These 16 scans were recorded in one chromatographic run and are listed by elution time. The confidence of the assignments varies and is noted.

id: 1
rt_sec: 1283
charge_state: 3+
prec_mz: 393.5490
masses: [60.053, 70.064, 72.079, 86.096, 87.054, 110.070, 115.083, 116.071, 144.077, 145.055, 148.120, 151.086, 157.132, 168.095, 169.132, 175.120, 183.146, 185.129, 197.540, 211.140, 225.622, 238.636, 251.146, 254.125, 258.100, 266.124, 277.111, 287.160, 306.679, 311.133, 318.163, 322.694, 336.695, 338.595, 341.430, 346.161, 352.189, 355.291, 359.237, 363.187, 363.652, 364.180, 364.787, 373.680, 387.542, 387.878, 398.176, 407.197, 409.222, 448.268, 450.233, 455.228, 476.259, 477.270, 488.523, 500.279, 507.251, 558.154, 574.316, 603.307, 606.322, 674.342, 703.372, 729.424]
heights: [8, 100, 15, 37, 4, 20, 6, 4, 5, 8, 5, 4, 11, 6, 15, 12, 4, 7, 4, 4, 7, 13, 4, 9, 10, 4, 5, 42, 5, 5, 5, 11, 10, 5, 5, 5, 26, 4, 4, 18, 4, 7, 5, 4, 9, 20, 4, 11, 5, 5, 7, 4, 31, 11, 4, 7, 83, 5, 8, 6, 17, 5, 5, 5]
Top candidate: PQHLPVGSSTR 0.98
Peak assignments: 70.064 -> P immonium, 72.079 -> V immonium, 86.096 -> L/I immonium, 110.070 -> H immonium, 175.120 -> y1, 225.622 -> y4++, 238.636 -> b4++, 254.125 -> y5++, 266.124 -> int(QH), 287.160 -> b5++, 336.695 -> b6++, 352.189 -> y7++, 387.542 -> prec-H2O+++, 387.878 -> prec-NH3+++, 448.268 -> a4, 450.233 -> y4, 476.259 -> b4, 477.270 -> y9++, 507.251 -> y5, 606.322 -> y6, 703.372 -> y7

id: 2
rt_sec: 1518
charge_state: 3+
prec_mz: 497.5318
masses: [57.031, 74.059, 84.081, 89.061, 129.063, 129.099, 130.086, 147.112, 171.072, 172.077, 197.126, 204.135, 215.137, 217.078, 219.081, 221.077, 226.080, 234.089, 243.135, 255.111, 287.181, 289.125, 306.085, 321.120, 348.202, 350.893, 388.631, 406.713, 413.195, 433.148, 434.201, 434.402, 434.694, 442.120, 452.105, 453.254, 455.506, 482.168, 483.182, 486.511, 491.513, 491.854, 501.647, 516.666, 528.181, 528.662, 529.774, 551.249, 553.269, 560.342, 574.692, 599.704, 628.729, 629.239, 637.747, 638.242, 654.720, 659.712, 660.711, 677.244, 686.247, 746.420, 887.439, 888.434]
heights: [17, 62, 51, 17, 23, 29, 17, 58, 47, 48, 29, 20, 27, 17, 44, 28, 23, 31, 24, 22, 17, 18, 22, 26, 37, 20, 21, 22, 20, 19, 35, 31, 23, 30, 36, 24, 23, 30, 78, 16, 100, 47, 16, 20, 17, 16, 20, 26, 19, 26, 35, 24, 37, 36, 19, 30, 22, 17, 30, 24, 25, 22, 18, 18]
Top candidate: no confident match

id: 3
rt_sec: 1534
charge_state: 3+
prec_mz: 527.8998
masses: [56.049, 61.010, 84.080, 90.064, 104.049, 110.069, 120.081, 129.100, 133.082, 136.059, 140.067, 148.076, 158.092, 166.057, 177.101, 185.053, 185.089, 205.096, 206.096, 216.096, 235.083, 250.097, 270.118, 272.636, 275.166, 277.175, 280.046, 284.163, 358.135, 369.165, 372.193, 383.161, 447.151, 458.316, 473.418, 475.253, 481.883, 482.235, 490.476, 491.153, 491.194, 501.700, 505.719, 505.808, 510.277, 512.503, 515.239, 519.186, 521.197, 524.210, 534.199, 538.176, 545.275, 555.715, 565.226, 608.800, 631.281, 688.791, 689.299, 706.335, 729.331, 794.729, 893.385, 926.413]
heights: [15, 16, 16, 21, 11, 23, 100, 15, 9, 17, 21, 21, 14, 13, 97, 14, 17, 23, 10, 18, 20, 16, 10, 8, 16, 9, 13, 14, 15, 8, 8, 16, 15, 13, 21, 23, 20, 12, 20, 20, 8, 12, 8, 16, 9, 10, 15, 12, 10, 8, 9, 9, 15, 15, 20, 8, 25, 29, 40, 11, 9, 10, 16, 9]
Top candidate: GFDTMHDASGSAEAGK as its M+1 isotope 0.55
Peak assignments: 84.080 -> K-NH3 immonium, 110.069 -> H immonium, 120.081 -> F immonium, 177.101 -> a2, 205.096 -> b2, 216.096 -> int(ASG), 272.636 -> y6-H2O++, 275.166 -> y3, 475.253 -> y5, 515.239 -> y11++, 534.199 -> b5-H2O, 631.281 -> y13++, 688.791 -> y14++, 689.299 -> y8-NH3, 706.335 -> y8

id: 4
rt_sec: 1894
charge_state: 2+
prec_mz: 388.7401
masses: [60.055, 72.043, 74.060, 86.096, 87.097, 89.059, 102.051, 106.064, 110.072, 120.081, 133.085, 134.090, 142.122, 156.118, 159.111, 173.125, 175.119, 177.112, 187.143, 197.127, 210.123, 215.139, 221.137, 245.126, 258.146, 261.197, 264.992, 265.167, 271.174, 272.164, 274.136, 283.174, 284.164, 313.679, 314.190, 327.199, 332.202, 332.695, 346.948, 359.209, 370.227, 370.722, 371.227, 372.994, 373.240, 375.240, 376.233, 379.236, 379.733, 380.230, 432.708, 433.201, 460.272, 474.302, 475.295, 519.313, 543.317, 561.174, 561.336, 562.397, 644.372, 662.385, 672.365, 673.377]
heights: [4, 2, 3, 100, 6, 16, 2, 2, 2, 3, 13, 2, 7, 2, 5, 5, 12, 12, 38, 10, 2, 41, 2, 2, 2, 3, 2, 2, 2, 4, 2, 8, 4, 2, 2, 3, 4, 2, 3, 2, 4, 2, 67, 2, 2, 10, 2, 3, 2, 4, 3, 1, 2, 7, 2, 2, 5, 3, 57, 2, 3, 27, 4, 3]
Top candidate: ITSVSLR as its M+1 isotope 0.98
Peak assignments: 74.060 -> T immonium, 86.096 -> L/I immonium, 175.119 -> y1, 187.143 -> a2, 197.127 -> b2-H2O, 215.139 -> b2, 271.174 -> y2-NH3, 272.164 -> y5-H2O++, 284.164 -> b3-H2O, 375.240 -> y3, 379.236 -> prec-H2O++, 474.302 -> y4, 561.336 -> y5, 644.372 -> y6-H2O, 662.385 -> y6

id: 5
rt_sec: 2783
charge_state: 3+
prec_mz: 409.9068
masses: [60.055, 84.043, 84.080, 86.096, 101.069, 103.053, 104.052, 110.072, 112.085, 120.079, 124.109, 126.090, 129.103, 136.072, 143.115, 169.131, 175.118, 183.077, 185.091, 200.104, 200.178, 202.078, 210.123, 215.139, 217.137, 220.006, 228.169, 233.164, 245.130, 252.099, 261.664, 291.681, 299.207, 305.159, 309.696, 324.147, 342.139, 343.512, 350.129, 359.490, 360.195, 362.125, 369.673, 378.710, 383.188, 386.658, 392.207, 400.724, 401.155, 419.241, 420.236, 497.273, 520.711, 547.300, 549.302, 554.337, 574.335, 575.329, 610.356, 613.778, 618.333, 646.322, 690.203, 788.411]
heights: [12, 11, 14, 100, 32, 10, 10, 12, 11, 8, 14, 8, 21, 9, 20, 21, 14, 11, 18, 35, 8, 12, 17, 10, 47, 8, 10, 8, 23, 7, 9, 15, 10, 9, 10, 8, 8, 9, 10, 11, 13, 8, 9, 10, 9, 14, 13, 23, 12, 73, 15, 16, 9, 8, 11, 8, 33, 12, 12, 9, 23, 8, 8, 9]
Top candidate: KVPN(deam)GIAQPFR 0.70; or KVPNGIAQPFR as its M+1 isotope 0.20
The 1 Da shift has two readings: isotope or deamidation.
Peak assignments under the best match: 84.043 -> Q-NH3 immonium, 84.080 -> K-NH3 immonium, 86.096 -> L/I immonium, 101.069 -> Q immonium, 120.079 -> F immonium, 175.118 -> y1, 200.178 -> a2, 210.123 -> y3++, 228.169 -> b2, 305.159 -> y2-NH3, 419.241 -> y3, 497.273 -> b5, 547.300 -> y4, 610.356 -> b6, 618.333 -> y5

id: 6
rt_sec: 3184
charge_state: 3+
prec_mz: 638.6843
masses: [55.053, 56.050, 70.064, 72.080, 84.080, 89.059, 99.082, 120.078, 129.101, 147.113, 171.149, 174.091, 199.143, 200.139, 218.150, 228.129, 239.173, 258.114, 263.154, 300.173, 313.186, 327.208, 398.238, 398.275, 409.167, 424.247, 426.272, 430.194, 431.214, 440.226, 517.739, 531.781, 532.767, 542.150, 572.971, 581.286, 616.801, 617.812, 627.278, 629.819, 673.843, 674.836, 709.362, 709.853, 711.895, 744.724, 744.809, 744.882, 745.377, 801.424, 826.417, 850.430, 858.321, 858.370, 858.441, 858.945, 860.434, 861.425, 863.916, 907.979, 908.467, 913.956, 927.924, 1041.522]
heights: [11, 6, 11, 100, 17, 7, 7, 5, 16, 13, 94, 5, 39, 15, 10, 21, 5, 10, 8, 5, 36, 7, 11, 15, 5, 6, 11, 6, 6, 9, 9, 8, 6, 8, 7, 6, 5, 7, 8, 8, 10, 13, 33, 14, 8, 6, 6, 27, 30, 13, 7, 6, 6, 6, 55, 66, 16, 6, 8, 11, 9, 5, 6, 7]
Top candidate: VVNLAASGDVKPSDITEAK 0.99
Peak assignments: 70.064 -> P immonium, 72.080 -> V immonium, 84.080 -> K-NH3 immonium, 129.101 -> y1-H2O, 147.113 -> y1, 171.149 -> a2, 199.143 -> b2, 200.139 -> y2-H2O, 218.150 -> y2, 313.186 -> b3, 398.238 -> int(VNLA), 398.275 -> a4, 426.272 -> b4, 431.214 -> y4-NH3, 673.843 -> y13++, 709.362 -> y14++, 744.882 -> y15++, 745.377 -> y7-H2O, 801.424 -> y16++, 858.441 -> y17++, 858.945 -> y17++ 13C, 860.434 -> y8, 907.979 -> y18++

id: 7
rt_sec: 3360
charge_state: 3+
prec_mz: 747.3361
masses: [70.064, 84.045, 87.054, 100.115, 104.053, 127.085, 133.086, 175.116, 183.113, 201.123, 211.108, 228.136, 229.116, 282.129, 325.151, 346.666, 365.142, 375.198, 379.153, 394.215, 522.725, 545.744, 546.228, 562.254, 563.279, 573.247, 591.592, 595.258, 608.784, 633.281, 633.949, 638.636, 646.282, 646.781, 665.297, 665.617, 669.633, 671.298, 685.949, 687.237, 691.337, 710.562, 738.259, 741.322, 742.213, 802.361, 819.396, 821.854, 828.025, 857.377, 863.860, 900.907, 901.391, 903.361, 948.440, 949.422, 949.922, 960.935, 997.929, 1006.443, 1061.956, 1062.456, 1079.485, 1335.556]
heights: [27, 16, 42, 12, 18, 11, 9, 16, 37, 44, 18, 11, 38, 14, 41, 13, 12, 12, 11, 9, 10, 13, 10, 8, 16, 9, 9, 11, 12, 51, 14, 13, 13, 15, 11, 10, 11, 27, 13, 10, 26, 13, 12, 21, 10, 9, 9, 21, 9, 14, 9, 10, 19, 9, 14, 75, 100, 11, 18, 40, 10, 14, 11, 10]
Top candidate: EVNPSADVQQAMEQQTSAER plus a sodium ion in place of a proton (+21.982 Da), site not determined 0.90
Peak assignments: 70.064 -> P immonium, 84.045 -> E-H2O immonium, 87.054 -> N immonium, 104.053 -> M immonium, 175.116 -> y1, 201.123 -> a2, 211.108 -> b2-H2O, 228.136 -> int(VQ), 229.116 -> b2, 325.151 -> b3-H2O, 365.142 -> int(D(na)VQ), 375.198 -> y3, 563.279 -> y5, 633.281 -> y17+++, 671.298 -> y18+++, 691.337 -> y6, 802.361 -> y7-NH3, 819.396 -> y7, 821.854 -> y14++, 857.377 -> y15++, 948.440 -> y8, 949.422 -> y17++, 949.922 -> y17++ 13C, 997.929 -> y18-NH3++, 1006.443 -> y18++, 1062.456 -> y9-NH3, 1079.485 -> y9

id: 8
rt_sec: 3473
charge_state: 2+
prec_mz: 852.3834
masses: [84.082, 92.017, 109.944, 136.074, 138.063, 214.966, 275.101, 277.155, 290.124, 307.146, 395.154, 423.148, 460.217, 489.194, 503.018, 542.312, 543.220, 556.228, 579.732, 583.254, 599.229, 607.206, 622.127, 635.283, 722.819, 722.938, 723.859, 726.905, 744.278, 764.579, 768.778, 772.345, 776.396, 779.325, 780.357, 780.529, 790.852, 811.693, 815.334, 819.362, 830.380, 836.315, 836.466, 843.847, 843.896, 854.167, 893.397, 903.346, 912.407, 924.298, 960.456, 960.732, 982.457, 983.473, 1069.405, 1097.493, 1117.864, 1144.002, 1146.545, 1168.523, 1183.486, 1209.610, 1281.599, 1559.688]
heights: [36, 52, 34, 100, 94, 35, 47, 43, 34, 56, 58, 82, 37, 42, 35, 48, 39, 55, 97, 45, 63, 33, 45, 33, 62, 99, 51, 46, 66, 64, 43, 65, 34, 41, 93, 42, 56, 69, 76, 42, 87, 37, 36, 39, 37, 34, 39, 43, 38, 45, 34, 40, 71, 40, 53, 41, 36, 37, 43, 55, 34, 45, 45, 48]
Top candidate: GSDYLADAPAAETLC(cam)K with a sodium ion in place of a proton (+21.982 Da) (unlocalised) 0.40
Peak assignments: 84.082 -> K-NH3 immonium, 136.074 -> Y immonium, 307.146 -> y2, 395.154 -> a4, 423.148 -> b4, 780.357 -> y14++, 982.457 -> y9, 1097.493 -> y10, 1168.523 -> y11, 1183.486 -> b12, 1281.599 -> y12, 1559.688 -> y14

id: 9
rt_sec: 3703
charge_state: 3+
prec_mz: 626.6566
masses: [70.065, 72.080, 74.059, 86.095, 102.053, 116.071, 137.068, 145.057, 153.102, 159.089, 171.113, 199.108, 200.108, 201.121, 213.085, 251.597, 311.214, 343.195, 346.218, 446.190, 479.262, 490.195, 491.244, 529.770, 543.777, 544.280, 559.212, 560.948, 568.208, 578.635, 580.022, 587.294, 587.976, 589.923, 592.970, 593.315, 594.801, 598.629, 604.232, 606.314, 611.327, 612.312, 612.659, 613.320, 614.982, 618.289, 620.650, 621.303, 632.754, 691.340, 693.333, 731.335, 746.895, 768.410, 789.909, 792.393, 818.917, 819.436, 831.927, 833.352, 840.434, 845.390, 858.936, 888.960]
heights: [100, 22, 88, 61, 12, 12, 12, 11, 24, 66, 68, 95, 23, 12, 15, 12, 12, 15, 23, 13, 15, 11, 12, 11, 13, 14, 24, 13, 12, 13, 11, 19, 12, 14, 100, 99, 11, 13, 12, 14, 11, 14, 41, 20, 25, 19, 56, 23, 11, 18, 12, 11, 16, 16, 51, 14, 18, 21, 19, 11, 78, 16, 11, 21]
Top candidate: TPTSIRPFWTSEEK(carb)R 0.40
Peak assignments: 70.065 -> P immonium, 74.059 -> a1, 86.095 -> L/I immonium, 171.113 -> a2, 199.108 -> b2, 346.218 -> y2, 620.650 -> prec-H2O+++, 691.340 -> y5, 789.909 -> y12++, 792.393 -> y6, 831.927 -> y13-NH3++, 840.434 -> y13++, 888.960 -> y14++

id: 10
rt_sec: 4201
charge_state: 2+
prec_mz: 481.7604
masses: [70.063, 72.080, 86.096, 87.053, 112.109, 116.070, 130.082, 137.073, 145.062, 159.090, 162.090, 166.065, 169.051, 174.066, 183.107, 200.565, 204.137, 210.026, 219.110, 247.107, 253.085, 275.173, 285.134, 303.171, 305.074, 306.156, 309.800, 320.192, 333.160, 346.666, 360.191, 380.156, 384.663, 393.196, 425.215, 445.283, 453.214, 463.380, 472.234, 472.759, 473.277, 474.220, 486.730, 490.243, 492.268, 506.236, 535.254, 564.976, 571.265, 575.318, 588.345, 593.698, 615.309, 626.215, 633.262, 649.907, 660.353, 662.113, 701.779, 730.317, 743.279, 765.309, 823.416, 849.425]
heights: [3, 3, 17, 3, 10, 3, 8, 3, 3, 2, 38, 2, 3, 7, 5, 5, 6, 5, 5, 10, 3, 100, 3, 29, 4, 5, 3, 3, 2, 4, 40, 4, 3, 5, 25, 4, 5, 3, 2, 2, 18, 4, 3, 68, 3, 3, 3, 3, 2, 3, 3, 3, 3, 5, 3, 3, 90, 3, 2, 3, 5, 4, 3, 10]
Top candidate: (+26)-IYGLPSMR 0.85
Peak assignments: 70.063 -> P immonium, 86.096 -> L/I immonium, 275.173 -> a2, 303.171 -> b2, 306.156 -> y2, 360.191 -> b3, 393.196 -> y3, 445.283 -> a4, 472.234 -> y4-H2O, 472.759 -> prec-H2O++, 473.277 -> b4, 490.243 -> y4, 660.353 -> y6, 823.416 -> y7

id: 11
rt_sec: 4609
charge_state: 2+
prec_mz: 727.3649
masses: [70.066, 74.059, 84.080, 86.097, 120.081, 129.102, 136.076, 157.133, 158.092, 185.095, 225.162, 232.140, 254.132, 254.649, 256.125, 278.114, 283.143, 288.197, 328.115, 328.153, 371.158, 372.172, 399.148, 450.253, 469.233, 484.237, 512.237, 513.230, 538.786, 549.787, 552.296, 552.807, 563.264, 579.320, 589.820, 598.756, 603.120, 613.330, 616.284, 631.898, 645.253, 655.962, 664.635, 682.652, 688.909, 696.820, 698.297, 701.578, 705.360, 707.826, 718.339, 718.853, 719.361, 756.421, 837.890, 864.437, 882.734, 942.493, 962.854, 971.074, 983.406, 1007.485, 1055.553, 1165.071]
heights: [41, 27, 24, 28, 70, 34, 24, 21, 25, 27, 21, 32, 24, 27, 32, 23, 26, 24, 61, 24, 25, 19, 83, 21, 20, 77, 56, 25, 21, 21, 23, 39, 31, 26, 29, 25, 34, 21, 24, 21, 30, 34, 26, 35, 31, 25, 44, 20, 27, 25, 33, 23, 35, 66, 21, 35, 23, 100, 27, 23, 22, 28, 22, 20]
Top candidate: PDDALGEPLEEIR 0.55
Peak assignments: 70.066 -> P immonium, 86.097 -> L/I immonium, 158.092 -> y1-NH3, 185.095 -> a2, 328.115 -> b3, 371.158 -> a4, 372.172 -> int(LEE), 399.148 -> b4, 484.237 -> a5, 512.237 -> b5, 698.297 -> b7, 718.853 -> prec-NH3++, 719.361 -> prec-NH3++ 13C, 756.421 -> y6, 942.493 -> y8, 1055.553 -> y9

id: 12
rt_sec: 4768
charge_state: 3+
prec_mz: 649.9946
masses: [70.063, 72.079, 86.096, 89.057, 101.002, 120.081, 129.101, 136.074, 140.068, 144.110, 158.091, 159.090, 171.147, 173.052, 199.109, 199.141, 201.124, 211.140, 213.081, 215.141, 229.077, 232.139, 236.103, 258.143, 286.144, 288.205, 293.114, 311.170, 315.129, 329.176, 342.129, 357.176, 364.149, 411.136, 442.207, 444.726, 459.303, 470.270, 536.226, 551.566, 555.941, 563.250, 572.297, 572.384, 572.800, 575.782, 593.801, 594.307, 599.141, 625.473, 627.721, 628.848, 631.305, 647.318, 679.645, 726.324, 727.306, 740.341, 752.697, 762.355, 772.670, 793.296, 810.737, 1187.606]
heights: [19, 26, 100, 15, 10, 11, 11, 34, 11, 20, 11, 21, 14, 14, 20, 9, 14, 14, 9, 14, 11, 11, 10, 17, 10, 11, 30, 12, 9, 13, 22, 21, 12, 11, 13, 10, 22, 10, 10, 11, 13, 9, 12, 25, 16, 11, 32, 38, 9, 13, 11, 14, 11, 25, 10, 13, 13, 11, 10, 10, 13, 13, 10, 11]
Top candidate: GDLAYEIPEDASDLK(carb)LR 0.40
Peak assignments: 70.063 -> P immonium, 86.096 -> L/I immonium, 136.074 -> Y immonium, 158.091 -> y1-NH3, 258.143 -> a3, 286.144 -> b3, 288.205 -> y2, 342.129 -> int(PED), 357.176 -> b4, 364.149 -> int(AYE), 459.303 -> y3, 572.384 -> y4, 593.801 -> y10++, 594.307 -> y10++ 13C, 762.355 -> b7

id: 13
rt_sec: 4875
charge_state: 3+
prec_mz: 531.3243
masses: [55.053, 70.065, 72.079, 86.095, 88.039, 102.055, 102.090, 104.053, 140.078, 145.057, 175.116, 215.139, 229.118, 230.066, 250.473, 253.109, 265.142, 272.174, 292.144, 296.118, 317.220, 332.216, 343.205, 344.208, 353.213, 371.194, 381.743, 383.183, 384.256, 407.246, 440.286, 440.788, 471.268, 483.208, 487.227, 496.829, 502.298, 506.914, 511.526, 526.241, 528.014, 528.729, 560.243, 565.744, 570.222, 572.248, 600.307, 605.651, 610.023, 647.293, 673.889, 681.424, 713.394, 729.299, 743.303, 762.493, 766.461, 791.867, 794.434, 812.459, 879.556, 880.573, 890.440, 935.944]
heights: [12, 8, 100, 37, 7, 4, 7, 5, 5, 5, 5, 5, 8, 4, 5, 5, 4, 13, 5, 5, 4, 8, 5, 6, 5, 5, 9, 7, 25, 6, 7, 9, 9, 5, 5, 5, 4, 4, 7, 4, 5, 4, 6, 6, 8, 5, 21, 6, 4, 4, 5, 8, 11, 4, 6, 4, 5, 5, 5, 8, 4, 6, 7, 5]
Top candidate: (carb)-VKIPVTVVIEQAPR 0.70; or VK(carb)IPVTVVIEQAPR 0.20
Localization is not certain.
Peak assignments under the best match: 70.065 -> P immonium, 72.079 -> V immonium, 86.095 -> L/I immonium, 102.055 -> E immonium, 175.116 -> y1, 272.174 -> y2, 292.144 -> y5-NH3++, 332.216 -> b6-H2O++, 343.205 -> y3, 381.743 -> b7-H2O++, 384.256 -> b3, 440.286 -> b8++, 471.268 -> y4, 496.829 -> b9++, 600.307 -> y5, 681.424 -> b6, 713.394 -> y6, 762.493 -> b7-H2O, 812.459 -> y7, 879.556 -> b8

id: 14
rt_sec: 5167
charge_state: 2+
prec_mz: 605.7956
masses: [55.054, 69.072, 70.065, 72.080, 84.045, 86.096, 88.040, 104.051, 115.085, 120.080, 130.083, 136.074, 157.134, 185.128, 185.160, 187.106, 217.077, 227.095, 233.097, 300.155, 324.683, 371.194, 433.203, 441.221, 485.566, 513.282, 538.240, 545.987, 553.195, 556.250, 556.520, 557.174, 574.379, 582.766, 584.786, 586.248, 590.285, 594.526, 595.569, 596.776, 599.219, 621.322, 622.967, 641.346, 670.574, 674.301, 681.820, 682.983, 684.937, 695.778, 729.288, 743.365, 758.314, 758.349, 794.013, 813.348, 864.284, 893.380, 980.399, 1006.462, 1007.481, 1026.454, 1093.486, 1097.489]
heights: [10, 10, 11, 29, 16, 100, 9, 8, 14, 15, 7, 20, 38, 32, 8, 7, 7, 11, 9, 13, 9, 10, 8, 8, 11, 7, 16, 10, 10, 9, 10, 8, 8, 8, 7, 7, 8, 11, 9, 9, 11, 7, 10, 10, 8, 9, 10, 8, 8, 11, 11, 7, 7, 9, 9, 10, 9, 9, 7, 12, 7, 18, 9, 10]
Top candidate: IADALEELESV + a sodium ion in place of a proton (+21.982 Da) (site open) 0.90
Peak assignments: 72.080 -> V immonium, 84.045 -> E-H2O immonium, 86.096 -> L/I immonium, 88.040 -> D immonium, 157.134 -> a2, 185.128 -> b2, 187.106 -> y2-H2O, 300.155 -> b3, 371.194 -> b4, 596.776 -> prec-H2O++, 1006.462 -> b9, 1026.454 -> y9, 1093.486 -> b10, 1097.489 -> y10

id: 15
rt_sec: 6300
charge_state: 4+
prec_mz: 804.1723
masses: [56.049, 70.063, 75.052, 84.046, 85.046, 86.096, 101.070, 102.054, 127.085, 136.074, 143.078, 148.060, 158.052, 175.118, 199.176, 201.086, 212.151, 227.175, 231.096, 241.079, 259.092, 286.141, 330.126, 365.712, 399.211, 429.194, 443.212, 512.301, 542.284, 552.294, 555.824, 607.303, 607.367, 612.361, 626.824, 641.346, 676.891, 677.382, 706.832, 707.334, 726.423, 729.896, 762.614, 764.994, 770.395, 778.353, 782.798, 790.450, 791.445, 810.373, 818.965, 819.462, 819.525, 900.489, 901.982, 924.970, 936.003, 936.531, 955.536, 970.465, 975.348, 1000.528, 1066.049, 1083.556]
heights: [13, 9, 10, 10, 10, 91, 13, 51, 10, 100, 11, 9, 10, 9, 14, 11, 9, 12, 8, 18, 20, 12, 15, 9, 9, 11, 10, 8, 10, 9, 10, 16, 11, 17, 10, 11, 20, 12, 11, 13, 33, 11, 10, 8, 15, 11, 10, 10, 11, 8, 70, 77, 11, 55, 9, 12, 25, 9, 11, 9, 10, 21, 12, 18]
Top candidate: LLDGLEEELAEEAYGQVELRPGAAELIQR as its M+2 isotope 0.99
Peak assignments: 70.063 -> P immonium, 84.046 -> E-H2O immonium, 86.096 -> L/I immonium, 101.070 -> Q immonium, 102.054 -> E immonium, 136.074 -> Y immonium, 175.118 -> y1, 201.086 -> int(AE), 227.175 -> b2, 231.096 -> int(EE-CO), 259.092 -> int(EE), 286.141 -> int(LDG), 429.194 -> int(GLEE), 443.212 -> int(EELA), 512.301 -> b5, 555.824 -> y10++, 612.361 -> y11++, 641.346 -> b6, 676.891 -> y12++, 726.423 -> y13++, 770.395 -> b7, 790.450 -> y14++, 818.965 -> y15++, 819.462 -> y15++ 13C, 900.489 -> y16++, 936.003 -> y17++, 936.531 -> y9-H2O, 1000.528 -> y18++, 1083.556 -> b10

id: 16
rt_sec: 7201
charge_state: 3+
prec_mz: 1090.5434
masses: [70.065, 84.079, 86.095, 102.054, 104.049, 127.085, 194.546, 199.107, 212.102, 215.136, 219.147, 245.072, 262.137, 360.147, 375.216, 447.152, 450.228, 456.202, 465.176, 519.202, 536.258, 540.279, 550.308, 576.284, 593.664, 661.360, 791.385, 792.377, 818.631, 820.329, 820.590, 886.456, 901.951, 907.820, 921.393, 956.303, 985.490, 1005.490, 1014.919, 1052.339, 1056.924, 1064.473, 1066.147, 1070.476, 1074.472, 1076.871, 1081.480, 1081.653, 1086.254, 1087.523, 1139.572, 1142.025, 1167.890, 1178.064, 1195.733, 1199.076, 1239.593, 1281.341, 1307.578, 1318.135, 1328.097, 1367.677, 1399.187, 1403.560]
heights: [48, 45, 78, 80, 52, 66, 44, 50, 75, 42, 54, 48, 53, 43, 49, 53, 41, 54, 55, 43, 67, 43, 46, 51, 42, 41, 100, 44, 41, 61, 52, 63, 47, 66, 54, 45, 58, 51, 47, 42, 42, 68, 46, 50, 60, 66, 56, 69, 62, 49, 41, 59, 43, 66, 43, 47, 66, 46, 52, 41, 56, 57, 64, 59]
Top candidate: TTAAEALAQQLIGAADYDVQTYAISQKEEK(carb) 0.40
Peak assignments: 84.079 -> K-NH3 immonium, 86.095 -> L/I immonium, 102.054 -> E immonium, 456.202 -> b5-H2O, 791.385 -> y6, 886.456 -> y7-H2O, 985.490 -> b10, 1367.677 -> y11

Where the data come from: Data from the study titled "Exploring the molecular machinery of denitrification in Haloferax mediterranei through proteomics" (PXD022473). Species sampled: Haloferax mediterranei ATCC 33500. Recorded for this sample: strain: R-4 (ATCC 33500); material: membrane fraction (detergent micelles); genotype: wild type; treatment: anaerobic with 50 mM nitrate (denitrifying); time: 6 days anaerobic incubation; medium: 20% salt water with 0.5% yeast extract; extract: Triton X-100 solubilised membrane proteins; method: reversed-phase peptide LC, positive ESI QTOF, Auto MS/MS. The peptides result from digestion with trypsin. Fragmentation | CID.